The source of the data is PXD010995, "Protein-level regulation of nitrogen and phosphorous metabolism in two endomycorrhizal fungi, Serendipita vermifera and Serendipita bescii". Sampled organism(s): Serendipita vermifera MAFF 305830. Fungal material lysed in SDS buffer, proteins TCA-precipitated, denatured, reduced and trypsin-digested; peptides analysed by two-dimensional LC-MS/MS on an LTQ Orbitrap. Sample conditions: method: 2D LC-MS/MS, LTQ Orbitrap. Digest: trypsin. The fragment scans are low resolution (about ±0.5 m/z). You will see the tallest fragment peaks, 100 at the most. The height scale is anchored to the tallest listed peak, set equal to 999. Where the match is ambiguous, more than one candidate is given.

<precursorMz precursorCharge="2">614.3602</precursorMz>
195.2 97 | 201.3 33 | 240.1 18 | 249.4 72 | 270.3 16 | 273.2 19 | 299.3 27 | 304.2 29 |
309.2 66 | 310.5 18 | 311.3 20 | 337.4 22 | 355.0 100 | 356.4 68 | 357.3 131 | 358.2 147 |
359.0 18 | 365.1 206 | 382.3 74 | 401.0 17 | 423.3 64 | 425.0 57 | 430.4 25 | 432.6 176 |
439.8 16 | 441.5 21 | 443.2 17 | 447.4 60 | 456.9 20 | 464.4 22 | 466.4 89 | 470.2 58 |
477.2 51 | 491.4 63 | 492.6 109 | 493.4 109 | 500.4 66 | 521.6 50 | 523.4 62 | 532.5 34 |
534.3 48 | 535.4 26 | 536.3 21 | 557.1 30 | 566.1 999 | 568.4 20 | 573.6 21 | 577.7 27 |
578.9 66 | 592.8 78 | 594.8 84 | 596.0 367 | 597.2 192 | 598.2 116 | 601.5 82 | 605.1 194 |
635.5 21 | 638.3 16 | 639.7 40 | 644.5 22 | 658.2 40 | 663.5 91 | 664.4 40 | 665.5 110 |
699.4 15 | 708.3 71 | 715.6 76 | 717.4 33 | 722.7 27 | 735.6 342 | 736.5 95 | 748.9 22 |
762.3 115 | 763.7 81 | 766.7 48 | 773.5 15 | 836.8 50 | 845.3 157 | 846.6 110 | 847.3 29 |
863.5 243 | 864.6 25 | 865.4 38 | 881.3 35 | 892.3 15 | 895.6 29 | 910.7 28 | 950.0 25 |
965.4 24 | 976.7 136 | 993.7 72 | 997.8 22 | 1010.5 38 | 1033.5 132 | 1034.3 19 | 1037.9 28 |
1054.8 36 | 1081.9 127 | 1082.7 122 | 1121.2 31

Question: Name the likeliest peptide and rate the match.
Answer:
1. PPGIQGLVTFAK - near certain, 99%

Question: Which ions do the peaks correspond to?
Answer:
195.2: b2+
365.1: y3+ or b4+
432.6: y8++
466.4: y4+
493.4: b5+
566.1: y11++
663.5: b7+
664.4: b7+ isotope
717.4: y7-H2O+
735.6: y7+
736.5: y7+ isotope
762.3: b8+
863.5: y8+ or b9+
976.7: y9+
993.7: b10-NH3+
1010.5: b10+
1033.5: y10+
1081.9: b11+

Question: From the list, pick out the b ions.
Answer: b2, b5, b7, b8, b10 and b11.

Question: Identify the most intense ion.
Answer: You are looking at y11++ at m/z 566.1, which corresponds to the last 11 residues (PGIQGLVTFAK), charge 2+.

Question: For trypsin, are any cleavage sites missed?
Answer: No, none.